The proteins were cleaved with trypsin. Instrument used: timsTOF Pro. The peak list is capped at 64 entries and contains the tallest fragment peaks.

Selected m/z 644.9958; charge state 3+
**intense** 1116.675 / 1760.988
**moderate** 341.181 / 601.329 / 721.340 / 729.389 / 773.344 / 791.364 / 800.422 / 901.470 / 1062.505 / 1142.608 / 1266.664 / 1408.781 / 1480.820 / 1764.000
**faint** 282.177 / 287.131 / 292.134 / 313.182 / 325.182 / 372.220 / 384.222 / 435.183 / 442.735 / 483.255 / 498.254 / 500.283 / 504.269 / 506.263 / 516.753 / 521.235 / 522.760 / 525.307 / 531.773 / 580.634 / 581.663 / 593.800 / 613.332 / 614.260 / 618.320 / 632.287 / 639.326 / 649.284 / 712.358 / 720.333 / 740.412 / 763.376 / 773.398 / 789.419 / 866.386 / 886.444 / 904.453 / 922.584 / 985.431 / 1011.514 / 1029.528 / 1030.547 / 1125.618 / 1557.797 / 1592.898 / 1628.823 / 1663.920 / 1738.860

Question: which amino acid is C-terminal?
Lysine [K].

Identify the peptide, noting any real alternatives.
ASQAYQAALQTAQTQGPAK
Probability correct: 99%

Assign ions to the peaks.
901.470 → y9
729.389 → y7
800.422 → y8
791.364 → b8
601.329 → y6
1266.664 → y13-H2O
773.344 → b8-H2O
1142.608 → y11
904.453 → b9
886.444 → b9-H2O
720.333 → b7
506.263 → y10-H2O 2+
500.283 → y5
712.358 → y7-NH3
521.235 → b5
1557.797 → y15-H2O
1029.528 → y10
1011.514 → y10-H2O
372.220 → y4
649.284 → b6
763.376 → a8
287.131 → b3
1628.823 → y16-H2O
384.222 → int(QAAL)
442.735 → y9-NH3 2+
639.326 → p-NH3 3+
483.255 → y5-NH3